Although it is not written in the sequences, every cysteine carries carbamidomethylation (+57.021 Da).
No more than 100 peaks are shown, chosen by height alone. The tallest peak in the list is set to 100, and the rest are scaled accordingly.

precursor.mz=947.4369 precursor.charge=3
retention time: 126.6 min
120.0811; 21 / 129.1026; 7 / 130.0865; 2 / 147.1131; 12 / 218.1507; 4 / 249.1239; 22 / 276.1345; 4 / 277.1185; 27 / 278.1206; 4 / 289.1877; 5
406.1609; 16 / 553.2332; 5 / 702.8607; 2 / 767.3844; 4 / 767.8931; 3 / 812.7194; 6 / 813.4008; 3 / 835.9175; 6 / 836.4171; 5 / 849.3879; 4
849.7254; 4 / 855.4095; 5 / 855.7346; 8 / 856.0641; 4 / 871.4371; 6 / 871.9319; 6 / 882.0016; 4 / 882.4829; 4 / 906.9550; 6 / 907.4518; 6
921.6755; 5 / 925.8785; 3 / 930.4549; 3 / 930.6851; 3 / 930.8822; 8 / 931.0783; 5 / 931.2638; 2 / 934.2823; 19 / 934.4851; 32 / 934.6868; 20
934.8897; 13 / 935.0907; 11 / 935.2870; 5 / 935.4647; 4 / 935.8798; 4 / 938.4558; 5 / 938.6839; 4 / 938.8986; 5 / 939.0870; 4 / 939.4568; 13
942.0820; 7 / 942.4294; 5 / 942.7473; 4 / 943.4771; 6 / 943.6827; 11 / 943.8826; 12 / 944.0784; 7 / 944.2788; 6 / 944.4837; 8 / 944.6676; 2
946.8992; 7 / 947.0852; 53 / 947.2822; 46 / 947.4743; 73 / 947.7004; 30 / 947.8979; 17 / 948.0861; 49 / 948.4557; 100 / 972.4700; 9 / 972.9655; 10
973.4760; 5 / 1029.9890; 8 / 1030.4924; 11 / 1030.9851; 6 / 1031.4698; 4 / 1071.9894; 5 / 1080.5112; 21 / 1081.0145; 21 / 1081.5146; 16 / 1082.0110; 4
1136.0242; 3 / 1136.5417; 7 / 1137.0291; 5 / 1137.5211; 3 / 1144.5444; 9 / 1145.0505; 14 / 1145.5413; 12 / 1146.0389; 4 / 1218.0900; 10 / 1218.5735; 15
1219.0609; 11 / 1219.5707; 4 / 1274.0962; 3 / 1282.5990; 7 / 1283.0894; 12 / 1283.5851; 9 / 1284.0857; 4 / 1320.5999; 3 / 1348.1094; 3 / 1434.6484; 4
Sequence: FEEFQTDMAAHEERVNEVNQFAAK
Confidence: confident, 99%
Elemental formula: C123H182N34O42S; Source protein: Spectrin alpha chain, non-erythrocytic 1 (SPTAN1, Q13813); Location: 191-214; Taxon: Homo sapiens; Precursor neutral mass: 2839.289 Da
Fragment assignments: imm F 120.0811 | y_1-H2O 129.1026 | y_1-NH3 130.0865 | y_1 147.1131 | y_2 218.1507 | a_2 249.1239 | b_2 277.1185 | b_2 iso1 278.1206 | y_3 289.1877 | b_3 406.1609 | b_4 553.2332 | y_12 2+ 702.8607 | y_13 2+ 767.3844 | y_13 2+ iso1 767.8931 | y_14 2+ 835.9175 | y_14 2+ iso1 836.4171 | y_15 2+ 871.4371 | y_15 2+ iso1 871.9319 | y_16 2+ 906.9550 | y_16 2+ iso1 907.4518 | y_17 2+ 972.4700 | y_17 2+ iso1 972.9655 | y_18 2+ 1029.9890 | y_18 2+ iso1 1030.4924 | y_18 2+ iso2 1030.9851 | y_19-NH3 2+ 1071.9894 | y_19 2+ 1080.5112 | y_19 2+ iso1 1081.0145 | y_19 2+ iso2 1081.5146 | y_19 2+ iso3 1082.0110 | y_20-NH3 2+ 1136.0242 | y_20 2+ 1144.5444 | y_20 2+ iso1 1145.0505 | y_22-NH3 2+ 1274.0962 | y_22 2+ 1282.5990

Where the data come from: The sample comes from Homo sapiens. Experimental condition: method: Q Exactive, LC-MS/MS. The digest was prepared with trypsin. Fragmented using HCD.